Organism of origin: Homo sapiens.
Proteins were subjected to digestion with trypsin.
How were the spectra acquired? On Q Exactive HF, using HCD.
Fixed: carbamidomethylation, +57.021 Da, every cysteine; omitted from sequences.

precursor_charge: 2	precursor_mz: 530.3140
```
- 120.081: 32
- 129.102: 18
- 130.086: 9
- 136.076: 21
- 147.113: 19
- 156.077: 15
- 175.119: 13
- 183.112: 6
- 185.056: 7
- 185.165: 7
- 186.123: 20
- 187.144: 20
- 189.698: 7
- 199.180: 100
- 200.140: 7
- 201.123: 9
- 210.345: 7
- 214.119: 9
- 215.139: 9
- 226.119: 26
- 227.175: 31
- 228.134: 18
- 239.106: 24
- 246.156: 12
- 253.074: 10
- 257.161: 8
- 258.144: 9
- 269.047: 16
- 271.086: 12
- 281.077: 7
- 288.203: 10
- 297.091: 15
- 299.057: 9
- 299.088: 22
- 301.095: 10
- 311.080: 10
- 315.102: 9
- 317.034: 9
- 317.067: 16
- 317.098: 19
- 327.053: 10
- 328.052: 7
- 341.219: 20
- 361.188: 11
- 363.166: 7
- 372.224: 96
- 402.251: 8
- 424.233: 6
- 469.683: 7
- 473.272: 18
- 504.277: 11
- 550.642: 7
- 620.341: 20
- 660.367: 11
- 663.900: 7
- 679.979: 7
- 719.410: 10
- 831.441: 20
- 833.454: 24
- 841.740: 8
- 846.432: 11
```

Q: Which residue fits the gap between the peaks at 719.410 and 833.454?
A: The peaks are 114.044 apart, matching asparagine (N) with residue mass 114.043.

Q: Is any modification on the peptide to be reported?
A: No reportable modification.

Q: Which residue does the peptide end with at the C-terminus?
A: K = lysine.

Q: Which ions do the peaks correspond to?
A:
120.081	Imm-F
129.102	y1-H2O
130.086	y1-NH3
147.113	y1
186.123	internal NV-CO
199.180	a2
214.119	internal NV
226.119	internal PQ
227.175	b2
228.134	y4-H2O(2+)
257.161	y2-H2O
258.144	y2-NH3
341.219	b3
361.188	internal NVF
372.224	y3
473.272	y4
620.341	y5
719.410	y6
833.454	y7

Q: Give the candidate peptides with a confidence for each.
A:
1) LLNVFTPQK - 99%

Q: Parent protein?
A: Mitogen-activated protein kinase 8 (MAPK8, P45983), residues 88 to 96 (shared; other genes: 2).

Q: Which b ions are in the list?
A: b2 and b3.